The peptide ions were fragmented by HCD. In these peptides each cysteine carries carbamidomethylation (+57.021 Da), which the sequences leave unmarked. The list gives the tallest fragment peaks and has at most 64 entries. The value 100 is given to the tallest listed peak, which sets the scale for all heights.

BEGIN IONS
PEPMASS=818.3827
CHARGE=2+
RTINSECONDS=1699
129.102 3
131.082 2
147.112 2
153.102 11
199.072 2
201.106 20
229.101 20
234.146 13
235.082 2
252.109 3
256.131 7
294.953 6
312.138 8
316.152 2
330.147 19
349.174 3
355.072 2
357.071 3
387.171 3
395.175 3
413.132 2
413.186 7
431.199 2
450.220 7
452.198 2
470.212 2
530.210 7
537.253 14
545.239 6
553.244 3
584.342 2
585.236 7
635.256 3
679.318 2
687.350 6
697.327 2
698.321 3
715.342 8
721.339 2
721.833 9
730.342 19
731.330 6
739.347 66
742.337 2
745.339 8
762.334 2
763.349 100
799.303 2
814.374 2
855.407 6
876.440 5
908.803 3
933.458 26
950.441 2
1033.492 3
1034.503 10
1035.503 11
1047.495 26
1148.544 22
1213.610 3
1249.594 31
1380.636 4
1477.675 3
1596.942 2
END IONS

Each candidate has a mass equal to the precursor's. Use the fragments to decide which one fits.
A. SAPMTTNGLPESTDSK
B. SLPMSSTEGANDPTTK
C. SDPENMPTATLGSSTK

It is A, SAPMTTNGLPESTDSK. Matching the b and y ions to the spectrum gives 16 for A, 2 for B and 1 for C.

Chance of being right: 0.99
Fragment ions:
129.102,y1-H2O
131.082,a2
147.112,y1
201.106,internal PM-CO
229.101,internal PM
234.146,y2
256.131,b3
312.138,internal PMT-H2O
330.147,internal PMT
349.174,y3
387.171,b4
431.199,internal PMTT
450.220,y4
470.212,b5-H2O
530.210,internal PESTD
537.253,y5
545.239,internal PMTTN
730.342,y14-H2O^2+
739.347,y14^2+
745.339,y7-H2O
763.349,y7
855.407,b9-H2O
876.440,y8
933.458,y9
1047.495,y10
1148.544,y11
1249.594,y12
1380.636,y13
1477.675,y14